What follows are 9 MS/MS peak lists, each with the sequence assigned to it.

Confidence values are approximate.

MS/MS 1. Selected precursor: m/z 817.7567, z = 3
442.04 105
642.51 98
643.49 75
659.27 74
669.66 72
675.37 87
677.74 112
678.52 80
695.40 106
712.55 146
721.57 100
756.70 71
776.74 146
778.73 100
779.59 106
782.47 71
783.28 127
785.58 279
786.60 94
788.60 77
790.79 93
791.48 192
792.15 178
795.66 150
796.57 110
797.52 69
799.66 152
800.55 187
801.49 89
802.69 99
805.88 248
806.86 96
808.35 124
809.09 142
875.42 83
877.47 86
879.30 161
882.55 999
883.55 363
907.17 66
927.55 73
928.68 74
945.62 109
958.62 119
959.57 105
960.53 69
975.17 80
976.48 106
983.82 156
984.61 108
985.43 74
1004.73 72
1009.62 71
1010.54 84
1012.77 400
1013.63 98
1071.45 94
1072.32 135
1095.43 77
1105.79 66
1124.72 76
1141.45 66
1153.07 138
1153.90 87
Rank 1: AVASVGPITVC[+57.0215]IDASQPSFQLYK
Confidence: 0.99
Not ruled out: none in contention
Modifications: carbamidomethylation on C11 | Measured neutral mass: 2450.248 Da
Assignments:
  442.04 y(7)²⁺
  642.51 y(11)²⁺ or b(13)²⁺
  695.40 b(8)
  712.55 b(15)-H2O²⁺
  721.57 b(15)²⁺
  785.58 y(6) or b(16)²⁺
  877.47 b(18)²⁺ or b(10)-H2O
  879.30 y(15)²⁺
  882.55 y(7)
  883.55 y(7) isotope
  1010.54 y(8)
  1012.77 y(18)²⁺
  1105.79 y(20)²⁺
  1141.45 y(21)²⁺
  1153.07 b(22)²⁺

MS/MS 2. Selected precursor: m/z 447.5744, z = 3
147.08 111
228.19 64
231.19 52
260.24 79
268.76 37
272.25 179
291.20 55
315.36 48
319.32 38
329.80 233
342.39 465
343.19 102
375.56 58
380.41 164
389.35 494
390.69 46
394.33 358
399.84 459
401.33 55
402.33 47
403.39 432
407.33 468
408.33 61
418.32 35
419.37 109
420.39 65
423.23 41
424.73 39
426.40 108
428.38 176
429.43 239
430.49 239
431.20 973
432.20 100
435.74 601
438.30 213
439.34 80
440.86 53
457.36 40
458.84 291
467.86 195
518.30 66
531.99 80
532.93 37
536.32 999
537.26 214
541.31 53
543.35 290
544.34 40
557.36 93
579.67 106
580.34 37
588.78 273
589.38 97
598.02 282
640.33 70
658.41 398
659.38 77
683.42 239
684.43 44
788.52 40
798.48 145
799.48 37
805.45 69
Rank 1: KVSLDDFEFLK
Confidence: 0.99
Not ruled out: none in contention
Modifications: none | Taxon: Magallana gigas | Measured neutral mass: 1339.701 Da
Assignments:
  147.08 y(1)
  228.19 b(2)
  260.24 y(2)
  268.76 y(4)²⁺
  272.25 b(5)²⁺
  315.36 b(3)
  329.80 b(6)²⁺
  342.39 y(5)²⁺
  389.35 y(3)-H2O
  394.33 b(7)-H2O²⁺
  399.84 y(6)²⁺
  403.39 b(7)²⁺
  407.33 y(3)
  408.33 y(3) isotope
  428.38 b(4)
  457.36 y(7)²⁺
  458.84 b(8)-H2O²⁺
  467.86 b(8)²⁺
  536.32 y(4)
  537.26 y(4) isotope
  541.31 b(9)²⁺
  543.35 b(5)
  544.34 b(5) isotope
  557.36 y(9)²⁺
  598.02 b(10)²⁺ or y(10)-H2O²⁺
  658.41 b(6)
  659.38 b(6) isotope
  683.42 y(5)
  684.43 y(5) isotope
  798.48 y(6)
  799.48 y(6) isotope
  805.45 b(7)

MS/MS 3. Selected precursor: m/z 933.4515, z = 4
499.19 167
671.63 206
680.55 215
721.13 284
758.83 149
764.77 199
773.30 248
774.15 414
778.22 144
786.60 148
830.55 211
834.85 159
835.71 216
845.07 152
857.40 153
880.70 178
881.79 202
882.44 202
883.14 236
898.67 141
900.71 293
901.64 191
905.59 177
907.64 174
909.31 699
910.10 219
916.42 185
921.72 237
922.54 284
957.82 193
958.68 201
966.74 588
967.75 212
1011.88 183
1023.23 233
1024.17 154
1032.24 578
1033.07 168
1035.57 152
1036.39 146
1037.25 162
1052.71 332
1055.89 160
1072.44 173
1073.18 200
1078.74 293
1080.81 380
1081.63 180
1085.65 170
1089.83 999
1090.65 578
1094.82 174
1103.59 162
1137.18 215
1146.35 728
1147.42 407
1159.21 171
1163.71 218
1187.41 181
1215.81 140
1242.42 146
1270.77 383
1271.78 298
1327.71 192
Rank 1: VKEIIDSYDTYLLDMDGTLWGTDHYSSIPGTPK
Confidence: 0.90
Not ruled out: none in contention
Modifications: none | Measured neutral mass: 3729.777 Da
Assignments:
  499.19 y(5)
  680.55 y(13)²⁺ or b(6)-H2O
  786.60 y(8)
  880.70 y(16)²⁺
  909.31 y(17)²⁺
  966.74 y(18)²⁺
  1032.24 y(19)²⁺
  1037.25 b(18)²⁺
  1089.83 y(20)²⁺
  1146.35 y(21)²⁺
  1327.71 b(11)

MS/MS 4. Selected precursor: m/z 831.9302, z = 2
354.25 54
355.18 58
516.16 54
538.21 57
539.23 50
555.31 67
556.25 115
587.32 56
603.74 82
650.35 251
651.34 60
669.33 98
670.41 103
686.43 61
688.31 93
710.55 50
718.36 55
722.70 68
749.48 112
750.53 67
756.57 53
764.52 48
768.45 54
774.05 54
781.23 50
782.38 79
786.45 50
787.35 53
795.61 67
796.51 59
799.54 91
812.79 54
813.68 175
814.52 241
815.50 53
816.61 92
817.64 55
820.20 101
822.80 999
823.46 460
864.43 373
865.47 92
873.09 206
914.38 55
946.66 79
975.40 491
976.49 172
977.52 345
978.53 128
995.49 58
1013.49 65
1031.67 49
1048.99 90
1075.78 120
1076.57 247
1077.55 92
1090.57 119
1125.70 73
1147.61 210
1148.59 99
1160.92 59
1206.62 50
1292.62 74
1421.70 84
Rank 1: QLESDILDVNEIFK
Confidence: 0.99
Not ruled out: none in contention
Modifications: none | Measured neutral mass: 1661.846 Da
Assignments:
  354.25 b(3)-NH3
  555.31 b(5)-H2O
  556.25 b(5)-NH3
  650.35 y(5)
  651.34 y(5) isotope
  669.33 b(6)-NH3
  686.43 b(6)
  749.48 y(6)
  750.53 y(6) isotope
  782.38 b(7)-NH3
  799.54 b(7)
  822.80 precursor-H2O²⁺
  864.43 y(7)
  865.47 y(7) isotope
  914.38 b(8)
  977.52 y(8)
  978.53 y(8) isotope
  995.49 b(9)-H2O
  1013.49 b(9)
  1090.57 y(9)
  1292.62 y(11)
  1421.70 y(12)

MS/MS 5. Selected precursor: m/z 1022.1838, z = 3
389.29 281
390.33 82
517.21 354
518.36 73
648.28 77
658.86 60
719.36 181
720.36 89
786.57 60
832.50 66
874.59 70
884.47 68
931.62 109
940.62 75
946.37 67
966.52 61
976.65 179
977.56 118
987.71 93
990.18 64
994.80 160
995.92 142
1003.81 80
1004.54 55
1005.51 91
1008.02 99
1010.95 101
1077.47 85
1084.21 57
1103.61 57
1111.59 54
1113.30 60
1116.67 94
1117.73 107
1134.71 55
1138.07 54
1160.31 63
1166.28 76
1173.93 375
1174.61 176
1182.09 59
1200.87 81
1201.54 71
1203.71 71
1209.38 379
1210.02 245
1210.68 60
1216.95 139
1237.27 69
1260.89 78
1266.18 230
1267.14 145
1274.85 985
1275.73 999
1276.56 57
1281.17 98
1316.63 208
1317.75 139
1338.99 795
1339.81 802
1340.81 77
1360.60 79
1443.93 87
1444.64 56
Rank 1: DVNQHILGVVQLPLTC[+57.0215]AENMIAMKPLC[+57.0215]
Confidence: 0.90
Not ruled out: none in contention
Modifications: carbamidomethylation on C16 and carbamidomethylation on C27 | Measured neutral mass: 3063.530 Da
Assignments:
  389.29 y(3)
  390.33 y(3) isotope
  517.21 y(4)
  518.36 y(4) isotope
  648.28 y(5)
  658.86 b(12)²⁺
  719.36 y(6)
  720.36 y(6) isotope
  832.50 y(7)
  931.62 y(16)²⁺
  946.37 y(8)-NH3
  976.65 b(9)
  977.56 b(9) isotope
  994.80 b(18)²⁺
  1077.47 y(9)
  1173.93 b(21)²⁺
  1203.71 b(11)
  1209.38 b(22)²⁺
  1274.85 b(23)²⁺
  1316.63 b(12)
  1317.75 b(12) isotope
  1338.99 b(24)²⁺
  1443.93 b(26)²⁺

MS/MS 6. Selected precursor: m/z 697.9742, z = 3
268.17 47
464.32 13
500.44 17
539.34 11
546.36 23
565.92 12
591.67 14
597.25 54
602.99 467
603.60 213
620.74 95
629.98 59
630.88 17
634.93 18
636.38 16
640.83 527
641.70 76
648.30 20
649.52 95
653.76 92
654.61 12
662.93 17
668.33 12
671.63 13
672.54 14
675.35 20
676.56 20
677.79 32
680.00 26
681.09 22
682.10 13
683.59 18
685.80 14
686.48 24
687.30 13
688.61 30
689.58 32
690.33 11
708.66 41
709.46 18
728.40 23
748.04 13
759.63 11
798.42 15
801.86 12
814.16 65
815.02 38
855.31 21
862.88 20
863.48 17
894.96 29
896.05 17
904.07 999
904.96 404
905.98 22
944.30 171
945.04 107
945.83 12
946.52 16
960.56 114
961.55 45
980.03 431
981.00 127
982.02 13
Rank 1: ATLPNTDTYEGMYDC[+57.0215]GKR
Confidence: 0.90
Not ruled out: none in contention
Modifications: carbamidomethylation on C15 | Measured neutral mass: 2090.901 Da
Assignments:
  268.17 b(3)-H2O
  602.99 y(15)³⁺
  640.83 y(16)³⁺
  855.31 y(14)²⁺
  904.07 y(15)²⁺
  960.56 y(16)²⁺

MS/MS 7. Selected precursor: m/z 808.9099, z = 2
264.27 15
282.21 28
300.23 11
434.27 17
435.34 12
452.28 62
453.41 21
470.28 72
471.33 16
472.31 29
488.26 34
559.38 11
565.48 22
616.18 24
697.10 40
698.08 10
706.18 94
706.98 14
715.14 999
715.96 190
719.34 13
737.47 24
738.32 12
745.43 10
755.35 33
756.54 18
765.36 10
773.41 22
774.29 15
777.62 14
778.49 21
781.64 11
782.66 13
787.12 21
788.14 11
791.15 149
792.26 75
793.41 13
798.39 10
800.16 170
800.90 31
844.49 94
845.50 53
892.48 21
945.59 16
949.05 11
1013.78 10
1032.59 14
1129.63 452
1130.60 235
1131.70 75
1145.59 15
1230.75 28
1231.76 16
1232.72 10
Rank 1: STPTTPSTPTSSPVTR
Confidence: 0.99
Not ruled out: none in contention
Modifications: none | Measured neutral mass: 1615.805 Da
Assignments:
  470.28 b(5)-H2O
  471.33 b(5)-H2O isotope
  472.31 y(4)
  488.26 b(5)
  559.38 y(5)
  565.48 y(11)²⁺
  706.18 y(14)-H2O²⁺
  715.14 y(14)²⁺
  755.35 b(8)-H2O
  756.54 b(8)-H2O isotope
  773.41 b(8)
  800.16 precursor-H2O²⁺
  844.49 y(8)
  845.50 y(8) isotope
  1129.63 y(11)
  1130.60 y(11) isotope
  1145.59 b(12)
  1230.75 y(12)
  1231.76 y(12) isotope

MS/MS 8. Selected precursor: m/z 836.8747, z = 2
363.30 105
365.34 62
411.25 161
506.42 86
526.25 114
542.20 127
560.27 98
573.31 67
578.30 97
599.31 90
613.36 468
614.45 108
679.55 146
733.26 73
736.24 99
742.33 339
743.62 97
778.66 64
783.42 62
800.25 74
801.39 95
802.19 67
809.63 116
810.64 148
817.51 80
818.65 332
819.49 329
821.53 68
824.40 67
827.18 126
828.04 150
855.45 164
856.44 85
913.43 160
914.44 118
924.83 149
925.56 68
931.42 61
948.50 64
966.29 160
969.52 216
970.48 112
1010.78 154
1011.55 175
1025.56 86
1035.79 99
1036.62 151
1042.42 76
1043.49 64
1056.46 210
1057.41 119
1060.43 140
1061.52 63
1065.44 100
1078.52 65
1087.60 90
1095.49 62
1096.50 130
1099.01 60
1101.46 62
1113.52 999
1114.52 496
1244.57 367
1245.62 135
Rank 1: EGELMGSNLESYTSR
Confidence: 0.99
Not ruled out: none in contention
Modifications: none | Taxon: Magallana gigas | Measured neutral mass: 1671.735 Da
Assignments:
  363.30 y(3)
  411.25 b(4)-H2O
  526.25 y(4)
  542.20 b(5)-H2O
  560.27 b(5)
  599.31 b(6)-H2O
  613.36 y(5)
  614.45 y(5) isotope
  679.55 y(12)²⁺
  742.33 y(6)
  800.25 b(8)-H2O
  801.39 b(8)-NH3
  828.04 precursor-H2O²⁺
  855.45 y(7)
  856.44 y(7) isotope
  913.43 b(9)-H2O
  931.42 b(9)
  969.52 y(8)
  970.48 y(8) isotope
  1042.42 b(10)-H2O
  1056.46 y(9)
  1057.41 y(9) isotope
  1060.43 b(10)
  1061.52 b(10) isotope
  1095.49 y(10)-H2O
  1096.50 y(10)-NH3
  1113.52 y(10)
  1114.52 y(10) isotope
  1244.57 y(11)
  1245.62 y(11) isotope

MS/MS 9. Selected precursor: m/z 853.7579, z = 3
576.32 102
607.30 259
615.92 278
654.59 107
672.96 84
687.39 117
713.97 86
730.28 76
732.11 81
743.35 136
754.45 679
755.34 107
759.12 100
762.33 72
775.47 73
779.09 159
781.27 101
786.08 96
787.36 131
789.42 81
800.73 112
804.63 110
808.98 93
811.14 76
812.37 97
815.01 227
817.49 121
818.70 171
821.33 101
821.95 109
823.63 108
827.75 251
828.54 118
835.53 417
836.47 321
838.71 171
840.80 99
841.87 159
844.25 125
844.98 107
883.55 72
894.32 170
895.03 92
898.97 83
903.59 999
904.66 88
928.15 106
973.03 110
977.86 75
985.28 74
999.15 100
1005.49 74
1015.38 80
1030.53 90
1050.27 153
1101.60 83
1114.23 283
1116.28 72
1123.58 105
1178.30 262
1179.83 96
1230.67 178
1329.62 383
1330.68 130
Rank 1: TVITDSGETVARPEGYEPPVQQSV
Confidence: 0.99
Not ruled out: none in contention
Modifications: none | Measured neutral mass: 2558.252 Da
Assignments:
  615.92 b(12)²⁺
  743.35 y(13)²⁺
  754.45 y(7)
  755.34 y(7) isotope
  775.47 a(8)
  779.09 y(14)²⁺
  883.55 y(8)
  903.59 b(17)²⁺
  1050.27 b(20)²⁺
  1114.23 b(21)²⁺
  1123.58 y(21)²⁺
  1178.30 b(22)²⁺
  1230.67 b(12)
  1329.62 y(12)
  1330.68 y(12) isotope

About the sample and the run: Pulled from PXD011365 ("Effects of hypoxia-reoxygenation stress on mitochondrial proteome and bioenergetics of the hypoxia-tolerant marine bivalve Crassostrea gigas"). The specimen is from Magallana gigas. Sample details: material: gill mitochondria; extract: phosphoprotein-enriched mitochondrial proteins. The protease used was trypsin. Low-resolution MS/MS; allow 0.5 m/z on fragment masses.